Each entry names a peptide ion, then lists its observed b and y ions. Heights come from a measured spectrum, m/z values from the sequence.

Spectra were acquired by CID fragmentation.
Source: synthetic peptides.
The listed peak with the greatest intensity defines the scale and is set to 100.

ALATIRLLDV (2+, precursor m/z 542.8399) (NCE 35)
- 185.128 | 8 "b2"
- 233.113 | 43 "y2"
- 256.166 | 6 "b3"
- 308.195 | 1 "y5^2"
- 346.197 | 4 "y3"
- 357.213 | 5 "b4"
- 364.737 | 1 "y6^2"
- 370.245 | 2 "b7^2"
- 415.261 | 1 "y7^2"
- 426.787 | 10 "b8^2"
- 450.779 | 6 "y8^2"
- 459.281 | 7 "y4"
- 470.297 | 8 "b5"
- 484.300 | 56 "b9^2"
- 507.321 | 2 "y9^2"
- 615.382 | 13 "y5"
- 626.398 | 9 "b6"
- 728.466 | 9 "y6"
- 739.482 | 12 "b7"
- 829.514 | 13 "y7"
- 852.567 | 100 "b8"
- 900.551 | 27 "y8"
- 967.594 | 9 "b9"

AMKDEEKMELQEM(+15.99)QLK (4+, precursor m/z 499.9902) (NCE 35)
- 147.113 | 3 "y1"
- 203.085 | 3 "b2"
- 223.607 | 1 "b4^2"
- 260.197 | 4 "y2"
- 268.149 | 2 "y4^2"
- 278.134 | 1 "b7^3"
- 288.128 | 1 "b5^2"
- 321.814 | 1 "b8^3"
- 331.180 | 1 "b3"
- 332.670 | 8 "y5^2"
- 352.650 | 2 "b6^2"
- 364.828 | 1 "b9^3"
- 388.255 | 15 "y3"
- 396.700 | 11 "y6^2"
- 402.523 | 15 "b10^3"
- 431.890 | 3 "y10^3"
- 445.209 | 100 "b11^3"
- 453.242 | 3 "y7^2"
- 474.904 | 2 "y11^3"
- 482.217 | 16 "b8^2"
- 488.223 | 25 "b12^3"
- 517.763 | 1 "y8^2"
- 517.918 | 1 "y12^3"
- 535.291 | 31 "y4"
- 537.235 | 18 "b13^3"
- 546.739 | 35 "b9^2"
- 556.260 | 2 "y13^3"
- 575.249 | 4 "b5"
- 579.921 | 13 "b14^3"
- 583.283 | 1 "y9^2"
- 598.959 | 12 "y14^3"
- 603.281 | 79 "b10^2"
- 617.616 | 33 "b15^3"
- 647.331 | 5 "y10^2"
- 664.333 | 78 "y5"
- 667.310 | 36 "b11^2"
- 704.292 | 4 "b6"
- 711.852 | 1 "y11^2"
- 731.831 | 4 "b12^2"
- 776.373 | 4 "y12^2"
- 792.392 | 3 "y6"
- 805.349 | 3 "b13^2"
- 832.387 | 1 "b7"
- 869.378 | 22 "b14^2"
- 897.934 | 1 "y14^2"
- 905.476 | 1 "y7"
- 963.427 | 1 "b8"
- 963.454 | 1 "y15^2"
- 1205.554 | 1 "b10"

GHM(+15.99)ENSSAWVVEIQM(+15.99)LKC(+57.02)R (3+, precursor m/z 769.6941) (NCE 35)
- 232.126 | 1 "y3^2"
- 236.086 | 1 "b4^2"
- 293.108 | 1 "b5^2"
- 335.150 | 4 "y2"
- 342.123 | 3 "b3"
- 362.186 | 2 "y5^2"
- 380.140 | 1 "b7^2"
- 415.659 | 1 "b8^2"
- 426.215 | 1 "y6^2"
- 463.245 | 4 "y3"
- 471.166 | 3 "b4"
- 482.757 | 2 "y7^2"
- 508.698 | 2 "b9^2"
- 547.278 | 4 "y8^2"
- 558.232 | 4 "b10^2"
- 576.329 | 4 "y4"
- 585.209 | 6 "b5"
- 596.812 | 3 "y9^2"
- 607.767 | 1 "b11^2"
- 646.347 | 4 "y10^2"
- 672.241 | 7 "b6"
- 672.288 | 7 "b12^2"
- 723.364 | 8 "y5"
- 728.830 | 4 "b13^2"
- 739.386 | 13 "y11^2"
- 792.859 | 3 "b14^2"
- 818.421 | 5 "y13^2"
- 830.310 | 5 "b8"
- 851.423 | 9 "y6"
- 861.937 | 19 "y14^2"
- 866.377 | 2 "b15^2"
- 918.958 | 17 "y15^2"
- 922.919 | 3 "b16^2"
- 964.507 | 9 "y7"
- 983.480 | 38 "y16^2"
- 986.966 | 3 "b17^2"
- 1016.389 | 7 "b9"
- 1056.997 | 100 "y17^2"
- 1066.982 | 3 "b18^2"
- 1093.549 | 9 "y8"
- 1115.458 | 3 "b10"
- 1125.527 | 1 "y18^2"
- 1192.618 | 5 "y9"
- 1214.526 | 2 "b11"
- 1291.686 | 2 "y10"
- 1343.568 | 2 "b12"
- 1456.653 | 1 "b13"
- 1477.765 | 1 "y11"
- 1548.802 | 1 "y12"

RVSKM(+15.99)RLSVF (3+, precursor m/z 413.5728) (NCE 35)
- 128.592 | 1 "b2^2"
- 166.086 | 22 "y1"
- 172.108 | 1 "b3^2"
- 236.156 | 1 "b4^2"
- 256.177 | 1 "b2"
- 265.155 | 2 "y2"
- 309.673 | 1 "b5^2"
- 311.190 | 1 "y5^2"
- 343.209 | 9 "b3"
- 352.187 | 1 "y3"
- 384.707 | 1 "y6^2"
- 387.724 | 2 "b6^2"
- 444.266 | 4 "b7^2"
- 448.755 | 1 "y7^2"
- 465.271 | 1 "y4"
- 471.304 | 4 "b4"
- 487.782 | 6 "b8^2"
- 537.316 | 100 "b9^2"
- 541.805 | 1 "y9^2"
- 618.339 | 1 "b5"
- 621.372 | 1 "y5"
- 768.407 | 1 "y6"
- 774.440 | 1 "b6"
- 887.524 | 1 "b7"
- 896.502 | 1 "y7"
- 974.556 | 1 "b8"
- 983.534 | 1 "y8"

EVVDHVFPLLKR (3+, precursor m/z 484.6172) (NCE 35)
- 152.111 | 1 "y2^2"
- 175.119 | 14 "y1"
- 208.653 | 5 "y3^2"
- 229.118 | 7 "b2"
- 265.195 | 2 "y4^2"
- 303.214 | 17 "y2"
- 313.721 | 100 "y5^2"
- 328.187 | 2 "b3"
- 340.174 | 2 "b6^2"
- 387.255 | 37 "y6^2"
- 413.708 | 6 "b7^2"
- 416.298 | 60 "y3"
- 436.789 | 32 "y7^2"
- 443.214 | 3 "b4"
- 462.235 | 8 "b8^2"
- 505.319 | 46 "y8^2"
- 518.777 | 2 "b9^2"
- 529.382 | 26 "y4"
- 562.832 | 51 "y9^2"
- 575.319 | 2 "b10^2"
- 580.273 | 4 "b5"
- 612.367 | 70 "y10^2"
- 626.435 | 74 "y5"
- 639.366 | 6 "b11^2"
- 679.341 | 3 "b6"
- 773.503 | 7 "y6"
- 826.409 | 3 "b7"
- 872.572 | 2 "y7"
- 923.462 | 1 "b8"
- 1009.631 | 1 "y8"
- 1036.546 | 1 "b9"
- 1149.630 | 1 "b10"

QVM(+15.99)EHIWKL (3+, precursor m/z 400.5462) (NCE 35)
- 132.102 | 7 "y1"
- 228.134 | 1 "b2"
- 260.197 | 5 "y2"
- 280.184 | 23 "y4^2"
- 348.713 | 15 "y5^2"
- 375.170 | 1 "b3"
- 377.681 | 3 "b6^2"
- 413.235 | 29 "y6^2"
- 446.276 | 27 "y3"
- 470.721 | 2 "b7^2"
- 486.752 | 100 "y7^2"
- 534.768 | 92 "b8^2"
- 559.360 | 24 "y4"
- 641.271 | 1 "b5"
- 696.419 | 1 "y5"
- 754.355 | 1 "b6"
- 825.462 | 1 "y6"
- 940.435 | 1 "b7"

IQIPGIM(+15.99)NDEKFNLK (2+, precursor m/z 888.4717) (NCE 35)
- 260.197 | 1 "y2"
- 355.234 | 4 "b3"
- 374.240 | 1 "y3"
- 447.240 | 1 "y7^2"
- 452.287 | 1 "b4"
- 504.261 | 1 "y8^2"
- 509.308 | 1 "b5"
- 521.308 | 2 "y4"
- 577.779 | 1 "y9^2"
- 622.392 | 2 "b6"
- 628.321 | 1 "b11^2"
- 634.321 | 1 "y10^2"
- 649.403 | 3 "y5"
- 662.832 | 2 "y11^2"
- 701.855 | 1 "b12^2"
- 711.358 | 100 "y12^2"
- 758.877 | 4 "b13^2"
- 767.900 | 31 "y13^2"
- 769.428 | 2 "b7"
- 778.446 | 5 "y6"
- 815.419 | 2 "b14^2"
- 831.930 | 1 "y14^2"
- 883.471 | 1 "b8"
- 893.473 | 1 "y7"
- 998.498 | 1 "b9"
- 1007.516 | 3 "y8"
- 1127.540 | 2 "b10"
- 1154.551 | 5 "y9"
- 1255.635 | 1 "b11"
- 1267.635 | 1 "y10"
- 1324.657 | 2 "y11"
- 1402.703 | 1 "b12"
- 1421.709 | 30 "y12"
- 1516.746 | 1 "b13"
- 1534.793 | 2 "y13"
- 1629.830 | 1 "b14"
- 1662.852 | 1 "y14"

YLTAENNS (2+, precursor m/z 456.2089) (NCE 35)
- 220.093 | 8 "y2"
- 277.155 | 100 "b2"
- 334.136 | 55 "y3"
- 378.202 | 70 "b3"
- 463.178 | 11 "y4"
- 534.215 | 12 "y5"
- 578.282 | 50 "b5"
- 635.263 | 63 "y6"
- 692.325 | 7 "b6"
- 748.347 | 4 "y7"
- 806.368 | 41 "b7"

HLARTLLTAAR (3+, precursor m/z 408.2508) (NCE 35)
- 123.582 | 1 "y2^2"
- 126.079 | 1 "b2^2"
- 159.100 | 1 "y3^2"
- 175.119 | 5 "y1"
- 209.624 | 1 "y4^2"
- 239.648 | 4 "b4^2"
- 246.156 | 3 "y2"
- 251.150 | 26 "b2"
- 266.166 | 1 "y5^2"
- 290.172 | 3 "b5^2"
- 317.193 | 6 "y3"
- 322.187 | 1 "b3"
- 322.708 | 1 "y6^2"
- 346.714 | 15 "b6^2"
- 403.256 | 1 "b7^2"
- 418.241 | 17 "y4"
- 451.283 | 3 "y8^2"
- 453.780 | 6 "b8^2"
- 478.288 | 6 "b4"
- 486.801 | 100 "y9^2"
- 489.298 | 6 "b9^2"
- 524.817 | 5 "b10^2"
- 531.325 | 12 "y5"
- 543.343 | 92 "y10^2"
- 579.336 | 1 "b5"
- 644.409 | 2 "y6"
- 692.420 | 3 "b6"
- 745.457 | 3 "y7"
- 805.504 | 1 "b7"
- 906.552 | 1 "b8"
- 977.589 | 1 "b9"

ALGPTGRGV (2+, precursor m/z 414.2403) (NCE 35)
- 118.086 | 1 "y1"
- 175.108 | 1 "y2"
- 185.128 | 29 "b2"
- 242.150 | 10 "b3"
- 245.143 | 7 "y5^2"
- 293.669 | 30 "y6^2"
- 322.180 | 100 "y7^2"
- 327.190 | 3 "b7^2"
- 331.209 | 4 "y3"
- 339.203 | 2 "b4"
- 355.701 | 13 "b8^2"
- 378.722 | 44 "y8^2"
- 388.230 | 8 "y4"
- 440.250 | 2 "b5"
- 489.278 | 6 "y5"
- 497.272 | 1 "b6"
- 586.331 | 20 "y6"
- 643.352 | 95 "y7"
- 653.373 | 2 "b7"
- 710.394 | 6 "b8"
- 756.436 | 2 "y8"

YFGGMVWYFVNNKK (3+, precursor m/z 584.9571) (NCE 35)
- 195.129 | 1 "y3^2"
- 252.150 | 1 "y4^2"
- 275.208 | 1 "y2"
- 311.139 | 6 "b2"
- 368.160 | 1 "b3"
- 375.219 | 1 "y6^2"
- 389.251 | 1 "y3"
- 425.182 | 1 "b4"
- 503.294 | 1 "y4"
- 549.790 | 1 "y8^2"
- 556.222 | 1 "b5"
- 599.324 | 1 "y9^2"
- 602.362 | 1 "y5"
- 655.291 | 1 "b6"
- 664.845 | 1 "y10^2"
- 693.355 | 3 "y11^2"
- 721.866 | 100 "y12^2"
- 749.430 | 1 "y6"
- 795.400 | 15 "y13^2"
- 803.879 | 1 "b13^2"
- 841.370 | 1 "b7"
- 912.494 | 1 "y7"
- 1004.433 | 1 "b8"
- 1098.573 | 1 "y8"
- 1151.502 | 1 "b9"
- 1250.570 | 1 "b10"

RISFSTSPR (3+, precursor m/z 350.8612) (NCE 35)
- 135.600 | 2 "b2^2"
- 136.589 | 2 "y2^2"
- 175.119 | 28 "y1"
- 179.116 | 6 "b3^2"
- 180.106 | 6 "y3^2"
- 230.629 | 33 "y4^2"
- 270.192 | 11 "b2"
- 272.172 | 48 "y2"
- 274.145 | 41 "y5^2"
- 296.166 | 71 "b5^2"
- 346.690 | 1 "b6^2"
- 357.224 | 14 "b3"
- 359.204 | 100 "y3"
- 390.206 | 32 "b7^2"
- 391.196 | 6 "y7^2"
- 438.732 | 15 "b8^2"
- 447.738 | 15 "y8^2"
- 460.251 | 81 "y4"
- 504.293 | 58 "b4"
- 547.283 | 12 "y5"
- 591.325 | 24 "b5"
- 692.373 | 4 "b6"
- 694.352 | 1 "y6"
- 779.405 | 1 "b7"

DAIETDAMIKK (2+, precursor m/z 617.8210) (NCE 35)
- 187.071 | 6 "b2"
- 275.208 | 10 "y2"
- 295.688 | 1 "y5^2"
- 300.155 | 17 "b3"
- 353.202 | 1 "y6^2"
- 388.292 | 7 "y3"
- 403.726 | 2 "y7^2"
- 429.198 | 9 "b4"
- 468.247 | 11 "y8^2"
- 519.332 | 9 "y4"
- 524.789 | 95 "y9^2"
- 530.246 | 6 "b5"
- 544.768 | 1 "b10^2"
- 560.308 | 34 "y10^2"
- 590.369 | 56 "y5"
- 645.273 | 7 "b6"
- 705.396 | 25 "y6"
- 716.310 | 5 "b7"
- 806.444 | 75 "y7"
- 847.350 | 12 "b8"
- 935.487 | 100 "y8"
- 960.434 | 10 "b9"
- 1048.571 | 9 "y9"
- 1088.529 | 1 "b10"
- 1119.608 | 1 "y10"

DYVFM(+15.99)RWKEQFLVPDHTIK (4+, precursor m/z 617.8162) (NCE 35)
- 181.126 | 1 "y3^2"
- 205.115 | 1 "y5^3"
- 237.466 | 1 "y6^3"
- 249.655 | 1 "y4^2"
- 260.197 | 1 "y2"
- 270.489 | 1 "y7^3"
- 279.098 | 4 "b2"
- 307.169 | 1 "y5^2"
- 308.183 | 1 "y8^3"
- 355.695 | 38 "y6^2"
- 357.206 | 3 "y9^3"
- 361.245 | 1 "y3"
- 378.166 | 3 "b3"
- 405.229 | 4 "y7^2"
- 461.771 | 2 "y8^2"
- 467.220 | 1 "b10^3"
- 498.303 | 5 "y4"
- 516.243 | 6 "b11^3"
- 525.234 | 2 "b4"
- 535.306 | 2 "y9^2"
- 547.631 | 3 "y13^3"
- 553.938 | 11 "b12^3"
- 571.776 | 3 "b8^2"
- 586.961 | 9 "b13^3"
- 599.335 | 19 "y10^2"
- 599.665 | 19 "y14^3"
- 613.330 | 1 "y5"
- 636.298 | 2 "b9^2"
- 648.677 | 1 "y15^3"
- 657.654 | 1 "b15^3"
- 663.856 | 2 "y11^2"
- 672.270 | 2 "b5"
- 697.700 | 6 "y16^3"
- 700.327 | 10 "b10^2"
- 703.340 | 2 "b16^3"
- 710.383 | 100 "y6"
- 737.023 | 2 "b17^3"
- 773.861 | 65 "b11^2"
- 785.077 | 2 "y18^3"
- 809.452 | 9 "y7"
- 820.943 | 2 "y13^2"
- 828.371 | 2 "b6"
- 830.403 | 85 "b12^2"
- 879.937 | 36 "b13^2"
- 922.536 | 1 "y8"
- 928.464 | 1 "b14^2"
- 972.512 | 1 "y15^2"
- 1014.450 | 6 "b7"
- 1054.507 | 1 "b16^2"
- 1069.604 | 1 "y9"
- 1095.580 | 1 "y17^2"
- 1142.545 | 1 "b8"
- 1161.572 | 1 "b18^2"
- 1197.663 | 1 "y10"
- 1271.588 | 1 "b9"
- 1326.705 | 1 "y11"
- 1399.646 | 1 "b10"
- 1546.715 | 1 "b11"